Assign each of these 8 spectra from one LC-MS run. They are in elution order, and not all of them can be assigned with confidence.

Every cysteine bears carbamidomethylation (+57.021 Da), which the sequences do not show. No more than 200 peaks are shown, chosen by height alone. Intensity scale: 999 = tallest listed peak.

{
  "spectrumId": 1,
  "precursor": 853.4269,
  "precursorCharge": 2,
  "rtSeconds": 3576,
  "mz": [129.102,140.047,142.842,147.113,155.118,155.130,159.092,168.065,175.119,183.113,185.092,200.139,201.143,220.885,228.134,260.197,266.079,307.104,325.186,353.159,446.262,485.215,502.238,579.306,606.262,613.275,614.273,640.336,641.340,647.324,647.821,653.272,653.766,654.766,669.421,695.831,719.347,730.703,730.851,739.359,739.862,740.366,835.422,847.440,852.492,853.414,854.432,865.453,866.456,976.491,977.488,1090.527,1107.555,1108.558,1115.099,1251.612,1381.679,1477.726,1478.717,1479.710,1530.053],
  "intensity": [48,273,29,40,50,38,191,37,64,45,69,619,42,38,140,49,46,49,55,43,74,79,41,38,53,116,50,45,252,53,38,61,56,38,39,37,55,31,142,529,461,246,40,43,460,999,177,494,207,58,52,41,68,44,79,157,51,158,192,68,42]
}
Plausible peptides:
1. NLPSWNQPQGHGELK picked at isotope +1, probability 0.99
Explained intensity: 61%
Annotation: y1-H2O 129.102 | y1 147.113 | W immonium 159.092 | PS internal 185.092 | a2 200.139 | a2 M+1 201.143 | b2 228.134 | y2 260.197 | b3 325.186 | y4 446.262 | PSWN internal 485.215 | PQGHGE internal 606.262 | PSWNQ internal 613.275 | PSWNQ internal M+1 614.273 | y6 640.336 | y6 M+1 641.340 | y11^2 647.324 | y11^2 M+1 647.821 | y13-NH3^2 730.851 | y13^2 739.359 | y13^2 M+1 739.862 | y13^2 M+2 740.366 | y8-H2O 847.440 | y8 865.453 | y8 M+1 866.456 | y9-NH3 976.491 | y9-NH3 M+1 977.488 | y10-NH3 1090.527 | y10 1107.555 | y10 M+1 1108.558 | y13 1477.726 | y13 M+1 1478.717 | y13 M+2 1479.710

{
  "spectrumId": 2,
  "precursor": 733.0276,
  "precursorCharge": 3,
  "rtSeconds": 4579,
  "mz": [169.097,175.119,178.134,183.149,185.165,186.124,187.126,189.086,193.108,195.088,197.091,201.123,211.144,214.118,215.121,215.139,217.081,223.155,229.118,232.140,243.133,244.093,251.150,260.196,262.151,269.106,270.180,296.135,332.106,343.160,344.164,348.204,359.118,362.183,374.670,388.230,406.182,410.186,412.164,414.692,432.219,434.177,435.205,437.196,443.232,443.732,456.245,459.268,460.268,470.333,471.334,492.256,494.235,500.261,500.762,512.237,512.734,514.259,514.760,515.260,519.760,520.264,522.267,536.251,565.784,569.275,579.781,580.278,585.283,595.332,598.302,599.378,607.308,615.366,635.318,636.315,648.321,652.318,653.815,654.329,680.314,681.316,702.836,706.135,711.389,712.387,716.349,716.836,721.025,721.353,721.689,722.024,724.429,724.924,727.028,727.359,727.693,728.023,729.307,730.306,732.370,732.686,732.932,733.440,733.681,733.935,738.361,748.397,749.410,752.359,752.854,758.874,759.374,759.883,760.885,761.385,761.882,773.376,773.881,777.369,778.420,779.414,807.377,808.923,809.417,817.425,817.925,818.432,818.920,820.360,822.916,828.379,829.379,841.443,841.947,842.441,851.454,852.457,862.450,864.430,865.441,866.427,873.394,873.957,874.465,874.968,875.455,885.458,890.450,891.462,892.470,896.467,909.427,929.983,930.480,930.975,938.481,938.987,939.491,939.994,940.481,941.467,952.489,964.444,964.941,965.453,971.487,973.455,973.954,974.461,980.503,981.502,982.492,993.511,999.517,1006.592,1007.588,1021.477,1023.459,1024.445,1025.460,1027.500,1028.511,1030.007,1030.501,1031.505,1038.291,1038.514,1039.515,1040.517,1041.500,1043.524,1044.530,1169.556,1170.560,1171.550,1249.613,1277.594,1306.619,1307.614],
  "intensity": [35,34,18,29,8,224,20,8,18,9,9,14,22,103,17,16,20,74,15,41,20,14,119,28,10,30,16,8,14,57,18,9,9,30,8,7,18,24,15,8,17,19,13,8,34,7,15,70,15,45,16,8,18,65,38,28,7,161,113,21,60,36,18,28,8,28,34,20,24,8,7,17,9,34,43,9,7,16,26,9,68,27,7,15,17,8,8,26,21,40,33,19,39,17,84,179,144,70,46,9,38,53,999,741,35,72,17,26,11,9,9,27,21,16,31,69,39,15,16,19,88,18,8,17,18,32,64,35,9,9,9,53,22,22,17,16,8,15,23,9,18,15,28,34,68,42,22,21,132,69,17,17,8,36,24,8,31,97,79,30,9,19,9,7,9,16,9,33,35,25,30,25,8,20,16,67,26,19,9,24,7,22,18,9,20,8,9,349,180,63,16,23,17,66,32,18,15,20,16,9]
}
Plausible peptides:
1. HLENWPLHMPIVCHAEGR picked at isotope +1, probability 0.99
Explained intensity: 29%
Annotation: y1 175.119 | a2 223.155 | y2 232.140 | b2 251.150 | PLH internal 348.204 | b3-H2O 362.183 | y7-NH3^2 406.182 | y7^2 414.692 | y4 432.219 | b4 494.235 | b8^2 514.259 | b8^2 M+1 514.760 | b8^2 M+2 515.260 | y9^2 519.760 | y9^2 M+1 520.264 | y5 569.275 | b9^2 579.781 | b9^2 M+1 580.278 | y10^2 585.283 | a5 652.318 | y11^2 653.815 | b5 680.314 | b5 M+1 681.316 | y6 729.307 | y6 M+1 730.306 | precursor^3 732.686 | y13^2 758.874 | y13^2 M+1 759.374 | y13^2 M+2 759.883 | b6 777.369 | y7 828.379 | y7 M+1 829.379 | a7 862.450 | b7 890.450 | b15-H2O^2 909.427 | y8 941.467 | y16-H2O^2 964.444 | y16-H2O^2 M+1 964.941 | y16^2 973.455 | y16^2 M+1 973.954 | y16^2 M+2 974.461 | a8 999.517 | y9-NH3 1021.477 | b8 1027.500 | b8 M+1 1028.511 | y17^2 1030.007 | y17^2 M+1 1030.501 | y9 1038.514 | y9 M+1 1039.515 | y9 M+2 1040.517 | y10 1169.556 | y10 M+1 1170.560 | y11 1306.619 | y11 M+1 1307.614

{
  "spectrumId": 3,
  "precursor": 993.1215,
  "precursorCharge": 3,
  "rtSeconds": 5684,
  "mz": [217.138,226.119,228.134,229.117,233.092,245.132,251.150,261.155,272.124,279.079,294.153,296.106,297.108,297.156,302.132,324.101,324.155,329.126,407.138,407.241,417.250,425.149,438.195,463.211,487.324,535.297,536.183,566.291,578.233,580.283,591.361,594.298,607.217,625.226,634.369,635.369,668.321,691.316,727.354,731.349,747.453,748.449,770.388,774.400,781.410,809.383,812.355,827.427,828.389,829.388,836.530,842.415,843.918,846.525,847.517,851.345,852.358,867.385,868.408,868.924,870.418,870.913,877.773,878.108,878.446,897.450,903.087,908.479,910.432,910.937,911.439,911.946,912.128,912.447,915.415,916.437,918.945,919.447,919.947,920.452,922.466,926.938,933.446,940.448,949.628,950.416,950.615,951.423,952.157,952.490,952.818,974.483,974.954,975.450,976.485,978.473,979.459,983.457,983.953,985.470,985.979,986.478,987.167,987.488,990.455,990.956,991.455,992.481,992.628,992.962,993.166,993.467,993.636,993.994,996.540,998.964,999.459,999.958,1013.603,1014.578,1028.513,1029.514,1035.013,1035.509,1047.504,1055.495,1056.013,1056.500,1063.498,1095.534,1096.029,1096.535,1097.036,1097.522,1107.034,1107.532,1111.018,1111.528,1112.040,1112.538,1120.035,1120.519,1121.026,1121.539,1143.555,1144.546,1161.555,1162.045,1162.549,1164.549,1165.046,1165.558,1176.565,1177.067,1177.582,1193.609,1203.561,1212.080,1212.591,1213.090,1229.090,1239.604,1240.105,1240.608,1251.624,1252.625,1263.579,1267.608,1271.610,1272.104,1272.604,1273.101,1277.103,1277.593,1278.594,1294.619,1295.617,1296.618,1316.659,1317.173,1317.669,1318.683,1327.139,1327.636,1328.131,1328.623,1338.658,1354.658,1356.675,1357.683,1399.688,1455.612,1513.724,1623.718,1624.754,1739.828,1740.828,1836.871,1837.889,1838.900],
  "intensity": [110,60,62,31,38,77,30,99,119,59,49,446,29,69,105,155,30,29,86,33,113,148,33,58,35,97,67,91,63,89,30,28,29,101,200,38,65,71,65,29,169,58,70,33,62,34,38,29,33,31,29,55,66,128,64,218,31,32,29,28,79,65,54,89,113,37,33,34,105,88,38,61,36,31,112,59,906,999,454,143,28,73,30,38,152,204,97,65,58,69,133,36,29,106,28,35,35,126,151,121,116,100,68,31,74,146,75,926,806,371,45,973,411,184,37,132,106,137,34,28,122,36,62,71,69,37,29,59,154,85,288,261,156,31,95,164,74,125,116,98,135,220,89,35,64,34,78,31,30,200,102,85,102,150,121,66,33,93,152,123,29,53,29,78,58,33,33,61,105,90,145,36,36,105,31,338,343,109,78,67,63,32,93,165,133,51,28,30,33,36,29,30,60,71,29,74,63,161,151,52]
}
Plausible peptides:
1. CYTEAIELCPPENKQDLSTFYQNR picked at isotope +1, probability 0.99
Explained intensity: 36%
Annotation: a2 296.106 | a2 M+1 297.108 | TEA internal 302.132 | b2 324.101 | PPE internal 324.155 | b3-H2O 407.138 | b3 425.149 | PPEN internal 438.195 | b4-H2O 536.183 | PPENK internal 566.291 | y4 580.283 | b5-H2O 607.217 | b5 625.226 | y5 727.354 | y6 828.389 | y6 M+1 829.388 | y14^2 870.418 | y14^2 M+1 870.913 | y15-NH3^2 910.432 | y15-NH3^2 M+1 910.937 | y15-NH3^2 M+2 911.439 | y15-NH3^2 M+3 911.946 | y7 915.415 | y15^2 918.945 | y15^2 M+1 919.447 | y15^2 M+2 919.947 | y15^2 M+3 920.452 | y16-NH3^2 990.455 | y16-NH3^2 M+1 990.956 | y16-NH3^2 M+2 991.455 | y16^2 998.964 | y16^2 M+1 999.459 | y16^2 M+2 999.958 | y8 1028.513 | y8 M+1 1029.514 | y17^2 1055.495 | y18-H2O^2 1111.018 | y18-NH3^2 1111.528 | y18^2 1120.035 | y9 1143.555 | y19^2 1176.565 | y19^2 M+1 1177.067 | y20-NH3^2 1203.561 | y20^2 1212.080 | y20^2 M+1 1212.591 | y20^2 M+2 1213.090 | y21-H2O^2 1267.608 | y10 1271.610 | y10 M+1 1272.604 | y22^2 1327.139 | y22^2 M+1 1327.636 | y22^2 M+2 1328.131 | y22^2 M+3 1328.623 | y11 1399.688 | y12 1513.724 | y13-H2O 1624.754 | y14 1739.828 | y14 M+1 1740.828 | y15 1836.871 | y15 M+1 1837.889 | y15 M+2 1838.900

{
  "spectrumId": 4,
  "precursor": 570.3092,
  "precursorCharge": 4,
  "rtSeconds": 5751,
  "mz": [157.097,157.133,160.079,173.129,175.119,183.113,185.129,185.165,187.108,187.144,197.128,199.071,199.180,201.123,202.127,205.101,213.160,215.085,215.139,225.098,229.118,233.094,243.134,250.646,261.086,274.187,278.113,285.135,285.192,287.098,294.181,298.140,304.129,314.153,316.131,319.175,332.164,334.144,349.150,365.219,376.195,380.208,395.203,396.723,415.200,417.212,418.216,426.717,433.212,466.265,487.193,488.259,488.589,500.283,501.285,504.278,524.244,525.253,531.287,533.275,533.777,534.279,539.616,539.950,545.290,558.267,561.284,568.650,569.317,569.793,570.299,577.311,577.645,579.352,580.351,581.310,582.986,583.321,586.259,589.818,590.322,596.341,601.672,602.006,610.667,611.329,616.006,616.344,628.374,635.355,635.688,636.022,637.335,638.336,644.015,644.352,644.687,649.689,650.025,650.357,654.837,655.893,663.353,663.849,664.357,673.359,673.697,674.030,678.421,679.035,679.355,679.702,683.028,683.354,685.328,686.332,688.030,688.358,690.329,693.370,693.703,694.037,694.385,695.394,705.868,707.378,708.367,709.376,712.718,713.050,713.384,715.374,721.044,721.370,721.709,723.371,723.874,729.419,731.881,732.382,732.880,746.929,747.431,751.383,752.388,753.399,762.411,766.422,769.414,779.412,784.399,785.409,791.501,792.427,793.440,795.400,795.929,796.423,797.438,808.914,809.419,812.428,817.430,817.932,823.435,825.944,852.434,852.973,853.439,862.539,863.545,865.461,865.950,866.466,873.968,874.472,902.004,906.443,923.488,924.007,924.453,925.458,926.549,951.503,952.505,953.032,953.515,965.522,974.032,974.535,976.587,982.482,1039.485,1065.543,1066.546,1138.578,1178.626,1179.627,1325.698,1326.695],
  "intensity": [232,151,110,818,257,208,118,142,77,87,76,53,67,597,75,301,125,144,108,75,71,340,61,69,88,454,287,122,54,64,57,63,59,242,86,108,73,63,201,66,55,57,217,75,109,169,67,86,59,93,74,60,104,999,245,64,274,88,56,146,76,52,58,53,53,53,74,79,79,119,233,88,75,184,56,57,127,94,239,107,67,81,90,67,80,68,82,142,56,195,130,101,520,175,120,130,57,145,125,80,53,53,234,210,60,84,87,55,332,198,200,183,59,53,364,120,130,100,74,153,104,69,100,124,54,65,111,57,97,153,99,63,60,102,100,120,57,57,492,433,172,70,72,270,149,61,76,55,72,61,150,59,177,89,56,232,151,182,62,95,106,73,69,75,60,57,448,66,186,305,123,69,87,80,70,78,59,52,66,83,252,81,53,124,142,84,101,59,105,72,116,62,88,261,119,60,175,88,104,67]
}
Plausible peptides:
1. VTMTVLK(carb)HFINVTNHPEVR, probability 0.75
2. something else, probability 0.25
Annotation: a2 173.129 | y1 175.119 | b2-H2O 183.113 | VL-CO internal 185.165 | b2 201.123 | b2 M+1 202.127 | TM-CO internal 205.101 | VL internal 213.160 | TM-H2O internal 215.085 | EV internal 229.118 | TM internal 233.094 | y4^2 250.646 | y2 274.187 | HF internal 285.135 | LK(carb) internal 285.192 | b3-H2O 314.153 | TMT-H2O internal 316.131 | y5^2 319.175 | b3 332.164 | TMT internal 334.144 | y6^2 376.195 | b4-H2O 415.200 | y7^2 426.717 | b4 433.212 | y12^3 488.259 | y12^3 M+1 488.589 | y4 500.283 | y4 M+1 501.285 | y9^2 533.275 | y9^2 M+1 533.777 | y9^2 M+2 534.279 | y13^3 545.290 | LK(carb)HF internal 569.317 | y10-NH3^2 581.310 | y14^3 582.986 | y14^3 M+1 583.321 | y10^2 589.818 | y10^2 M+1 590.322 | y15^3 616.006 | y15^3 M+1 616.344 | y5 637.335 | y5 M+1 638.336 | y16^3 649.689 | y16^3 M+1 650.025 | y16^3 M+2 650.357 | y11-NH3^2 654.837 | y11^2 663.353 | y11^2 M+1 663.849 | y11^2 M+2 664.357 | y17^3 693.370 | y17^3 M+1 693.703 | y17^3 M+2 694.037 | y12-NH3^2 723.371 | y12-NH3^2 M+1 723.874 | y12^2 731.881 | y12^2 M+1 732.382 | y12^2 M+2 732.880 | y6 751.383 | y6 M+1 752.388 | y13-NH3^2 808.914 | y13-NH3^2 M+1 809.419 | y13^2 817.430 | y13^2 M+1 817.932 | y7 852.434 | y7 M+1 853.439 | y14-NH3^2 865.461 | y14^2 873.968 | y14^2 M+1 874.472 | y8 951.503 | y8 M+1 952.505 | y8 M+2 953.515 | y16-NH3^2 965.522 | y16^2 974.032 | y16^2 M+1 974.535 | y9 1065.543 | y9 M+1 1066.546 | y10 1178.626 | y10 M+1 1179.627 | y11 1325.698 | y11 M+1 1326.695

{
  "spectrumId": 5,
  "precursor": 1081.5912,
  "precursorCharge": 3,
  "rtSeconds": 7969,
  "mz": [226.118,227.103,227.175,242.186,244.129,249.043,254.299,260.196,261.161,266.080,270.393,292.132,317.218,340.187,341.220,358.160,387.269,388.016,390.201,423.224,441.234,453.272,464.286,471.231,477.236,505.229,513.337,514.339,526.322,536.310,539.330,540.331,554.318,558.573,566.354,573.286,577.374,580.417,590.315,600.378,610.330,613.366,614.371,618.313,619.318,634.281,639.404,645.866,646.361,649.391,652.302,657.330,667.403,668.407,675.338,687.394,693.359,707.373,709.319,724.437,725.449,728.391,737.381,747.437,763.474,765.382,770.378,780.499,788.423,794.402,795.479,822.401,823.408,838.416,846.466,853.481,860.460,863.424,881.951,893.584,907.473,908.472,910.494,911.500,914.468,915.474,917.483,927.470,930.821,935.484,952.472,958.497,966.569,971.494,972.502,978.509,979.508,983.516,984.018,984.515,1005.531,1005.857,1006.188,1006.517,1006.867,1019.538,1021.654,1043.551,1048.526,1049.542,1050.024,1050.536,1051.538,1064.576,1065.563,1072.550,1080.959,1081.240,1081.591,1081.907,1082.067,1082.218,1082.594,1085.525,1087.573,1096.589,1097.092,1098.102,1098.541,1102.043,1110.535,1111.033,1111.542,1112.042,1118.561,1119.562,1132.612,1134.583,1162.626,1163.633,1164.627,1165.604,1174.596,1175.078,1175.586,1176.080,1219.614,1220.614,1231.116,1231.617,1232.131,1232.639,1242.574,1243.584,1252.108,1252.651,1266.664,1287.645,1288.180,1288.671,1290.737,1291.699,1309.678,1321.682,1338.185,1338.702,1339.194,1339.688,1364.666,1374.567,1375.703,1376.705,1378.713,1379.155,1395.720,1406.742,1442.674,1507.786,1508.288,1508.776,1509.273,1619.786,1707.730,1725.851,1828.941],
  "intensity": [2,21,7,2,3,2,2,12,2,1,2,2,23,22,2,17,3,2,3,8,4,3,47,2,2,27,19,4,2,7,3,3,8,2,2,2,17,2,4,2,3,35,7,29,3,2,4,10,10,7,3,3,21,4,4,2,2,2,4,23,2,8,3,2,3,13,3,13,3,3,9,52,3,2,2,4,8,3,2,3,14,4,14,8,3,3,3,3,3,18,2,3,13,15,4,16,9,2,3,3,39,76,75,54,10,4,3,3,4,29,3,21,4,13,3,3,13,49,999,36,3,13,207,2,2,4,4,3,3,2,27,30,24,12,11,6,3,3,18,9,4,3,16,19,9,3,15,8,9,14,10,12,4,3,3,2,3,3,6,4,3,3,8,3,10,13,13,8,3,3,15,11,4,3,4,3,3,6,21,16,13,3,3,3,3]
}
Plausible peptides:
1. LLPEITLLKPCEDELADKLAACFSPGVIK picked at isotope +2, probability 0.90
Explained intensity: 17%
Annotation: b2 227.175 | y2-H2O 242.186 | y2 260.196 | LPE internal 340.187 | DEL internal 358.160 | PEIT internal 441.234 | b4 453.272 | y5 513.337 | y5 M+1 514.339 | PEITL internal 554.318 | b5 566.354 | y6 600.378 | a6 639.404 | y12^2 645.866 | b6-H2O 649.391 | b6 667.403 | b6 M+1 668.407 | y7 747.437 | b7 780.499 | b8 893.584 | y8 907.473 | y8 M+1 908.472 | y17^2 917.483 | y9 978.509 | y9 M+1 979.508 | b9 1021.654 | y10 1049.542 | y10 M+1 1050.536 | y10 M+2 1051.538 | b19-H2O^2 1087.573 | b19^2 1096.589 | b19^2 M+1 1097.092 | y20-NH3^2 1102.043 | y20^2 1110.535 | y20^2 M+1 1111.033 | y20^2 M+2 1111.542 | y20^2 M+3 1112.042 | y11 1162.626 | y11 M+1 1163.633 | y11 M+2 1164.627 | y21^2 1174.596 | y22^2 1231.116 | y22^2 M+1 1231.617 | y23^2 1287.645 | y12 1290.737 | y24^2 1338.185 | y27^2 1507.786 | y27^2 M+1 1508.288

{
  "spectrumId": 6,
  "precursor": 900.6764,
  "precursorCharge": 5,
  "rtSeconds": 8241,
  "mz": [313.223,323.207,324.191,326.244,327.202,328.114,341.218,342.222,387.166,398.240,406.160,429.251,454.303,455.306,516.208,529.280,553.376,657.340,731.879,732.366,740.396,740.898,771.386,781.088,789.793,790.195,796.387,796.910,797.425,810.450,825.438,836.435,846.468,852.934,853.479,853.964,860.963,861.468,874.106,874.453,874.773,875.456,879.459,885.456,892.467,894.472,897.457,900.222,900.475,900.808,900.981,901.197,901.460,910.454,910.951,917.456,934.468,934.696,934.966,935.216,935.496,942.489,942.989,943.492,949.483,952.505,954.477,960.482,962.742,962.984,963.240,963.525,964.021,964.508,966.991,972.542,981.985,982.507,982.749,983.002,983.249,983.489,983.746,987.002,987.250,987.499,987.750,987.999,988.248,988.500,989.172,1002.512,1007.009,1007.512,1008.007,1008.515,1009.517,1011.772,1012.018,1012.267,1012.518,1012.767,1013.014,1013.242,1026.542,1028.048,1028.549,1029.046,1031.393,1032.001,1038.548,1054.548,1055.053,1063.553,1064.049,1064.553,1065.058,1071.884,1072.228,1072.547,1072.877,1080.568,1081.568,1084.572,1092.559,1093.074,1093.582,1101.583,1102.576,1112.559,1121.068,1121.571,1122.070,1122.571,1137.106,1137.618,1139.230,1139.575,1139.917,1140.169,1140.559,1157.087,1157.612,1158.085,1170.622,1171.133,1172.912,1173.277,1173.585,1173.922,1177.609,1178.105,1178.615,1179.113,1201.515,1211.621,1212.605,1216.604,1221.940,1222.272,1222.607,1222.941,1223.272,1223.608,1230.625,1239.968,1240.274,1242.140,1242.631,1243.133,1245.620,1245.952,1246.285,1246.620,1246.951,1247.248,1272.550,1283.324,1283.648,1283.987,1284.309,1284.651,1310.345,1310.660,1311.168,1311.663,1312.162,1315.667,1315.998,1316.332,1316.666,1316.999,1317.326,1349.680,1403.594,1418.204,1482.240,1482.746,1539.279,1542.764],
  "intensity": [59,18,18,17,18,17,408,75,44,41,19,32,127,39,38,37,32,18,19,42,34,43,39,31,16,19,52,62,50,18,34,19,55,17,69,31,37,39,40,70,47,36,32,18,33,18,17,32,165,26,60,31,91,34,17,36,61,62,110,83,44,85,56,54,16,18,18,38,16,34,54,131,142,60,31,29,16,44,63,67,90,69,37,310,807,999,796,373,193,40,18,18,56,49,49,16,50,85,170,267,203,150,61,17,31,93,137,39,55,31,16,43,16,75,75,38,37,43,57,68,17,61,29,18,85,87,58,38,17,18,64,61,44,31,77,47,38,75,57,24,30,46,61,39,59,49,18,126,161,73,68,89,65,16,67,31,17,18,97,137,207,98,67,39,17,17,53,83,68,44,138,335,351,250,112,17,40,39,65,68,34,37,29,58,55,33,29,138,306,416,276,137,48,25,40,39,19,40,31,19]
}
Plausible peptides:
1. NLLLVPIAFTSDHIETLHELDIEYAQELAHEVGVENIRR picked at isotope +2, probability 0.90
Explained intensity: 35%
Annotation: a3 313.223 | b3-H2O 323.207 | b3-NH3 324.191 | LLV internal 326.244 | b3 341.218 | b3 M+1 342.222 | PIAF internal 429.251 | b4 454.303 | b4 M+1 455.306 | b5 553.376 | y14^2 825.438 | y15^2 860.963 | y15^2 M+1 861.468 | y22^3 874.106 | y16^2 942.489 | y16^2 M+1 942.989 | y16^2 M+2 943.492 | y17^2 1007.009 | y17^2 M+1 1007.512 | y17^2 M+2 1008.007 | y17^2 M+3 1008.515 | y18^2 1063.553 | y18^2 M+1 1064.049 | y18^2 M+2 1064.553 | y18^2 M+3 1065.058 | y27^3 1071.884 | y27^3 M+1 1072.228 | y19-NH3^2 1112.559 | y19^2 1121.068 | y19^2 M+1 1121.571 | y19^2 M+2 1122.070 | y19^2 M+3 1122.571 | y29^3 1139.230 | y30^3 1172.912 | y20^2 1177.609 | y20^2 M+1 1178.105 | y20^2 M+2 1178.615 | y20^2 M+3 1179.113 | y31^3 1221.940 | y31^3 M+1 1222.272 | y31^3 M+2 1222.607 | y31^3 M+3 1222.941 | y21^2 1242.140 | y21^2 M+1 1242.631 | y21^2 M+2 1243.133 | y32^3 1245.620 | y32^3 M+1 1245.952 | y32^3 M+2 1246.285 | y32^3 M+3 1246.620 | y33^3 1283.324 | y33^3 M+1 1283.648 | y33^3 M+2 1283.987 | y22^2 1310.660 | y22^2 M+1 1311.168 | y22^2 M+2 1311.663 | y22^2 M+3 1312.162 | y34^3 1315.667 | y34^3 M+1 1315.998 | y34^3 M+2 1316.332 | y34^3 M+3 1316.666 | y25^2 1482.240 | y25^2 M+1 1482.746

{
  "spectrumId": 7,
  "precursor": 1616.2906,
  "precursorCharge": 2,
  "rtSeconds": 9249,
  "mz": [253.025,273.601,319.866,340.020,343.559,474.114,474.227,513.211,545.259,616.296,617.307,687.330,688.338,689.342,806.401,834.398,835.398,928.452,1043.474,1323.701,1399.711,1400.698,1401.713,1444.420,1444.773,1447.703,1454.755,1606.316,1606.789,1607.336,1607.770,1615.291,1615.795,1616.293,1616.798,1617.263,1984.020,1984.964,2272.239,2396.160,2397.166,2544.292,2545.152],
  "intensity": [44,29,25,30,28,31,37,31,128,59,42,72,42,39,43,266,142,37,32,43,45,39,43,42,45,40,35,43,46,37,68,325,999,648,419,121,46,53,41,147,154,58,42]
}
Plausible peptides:
1. GHAAHAAAFPWEGIN(deam)ALDAVVMAYTSISAMR picked at isotope +2, probability 0.80
2. GHAAHAAAFPWEGINALDAVVMAYTSISAMR picked at isotope +3, probability 0.05
Annotation (best match): b5 474.227 | b6 545.259 | b7 616.296 | b8 687.330 | b8 M+1 688.338 | b8 M+2 689.342 | a9 806.401 | b9 834.398 | b9 M+1 835.398 | y8 928.452 | y13 1399.711 | precursor-NH3^2 1606.789 | precursor^2 1615.291 | precursor^2 M+1 1615.795 | precursor^2 M+2 1616.293 | precursor^2 M+3 1616.798 | y19 1984.020 | y22 2396.160 | y22 M+1 2397.166

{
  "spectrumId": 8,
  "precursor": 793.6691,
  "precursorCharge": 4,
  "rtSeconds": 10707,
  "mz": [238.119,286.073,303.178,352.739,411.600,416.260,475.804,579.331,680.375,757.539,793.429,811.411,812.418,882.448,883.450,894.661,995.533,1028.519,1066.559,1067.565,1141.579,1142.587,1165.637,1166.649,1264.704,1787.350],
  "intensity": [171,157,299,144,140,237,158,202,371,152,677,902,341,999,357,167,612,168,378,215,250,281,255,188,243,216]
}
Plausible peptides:
1. VLTAQDGQTNLFYSPASIVVALAMTYLGAR picked at isotope +1, probability 0.90
Explained intensity: 74%
Annotation: y3 303.178 | y4 416.260 | y5 579.331 | y6 680.375 | y7 811.411 | y7 M+1 812.418 | y8 882.448 | y8 M+1 883.450 | y9 995.533 | y10 1066.559 | y10 M+1 1067.565 | b11 1141.579 | b11 M+1 1142.587 | y11 1165.637 | y11 M+1 1166.649 | y12 1264.704

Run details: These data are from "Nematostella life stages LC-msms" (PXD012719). The origin of the sample is Nematostella vectensis. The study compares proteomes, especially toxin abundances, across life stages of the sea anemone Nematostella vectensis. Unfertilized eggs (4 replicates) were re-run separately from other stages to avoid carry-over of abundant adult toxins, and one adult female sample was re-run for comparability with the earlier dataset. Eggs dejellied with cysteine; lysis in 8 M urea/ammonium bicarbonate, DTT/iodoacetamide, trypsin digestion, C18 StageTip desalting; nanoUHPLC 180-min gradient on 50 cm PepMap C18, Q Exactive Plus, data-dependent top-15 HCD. Digest: trypsin. Dissociation method: HCD.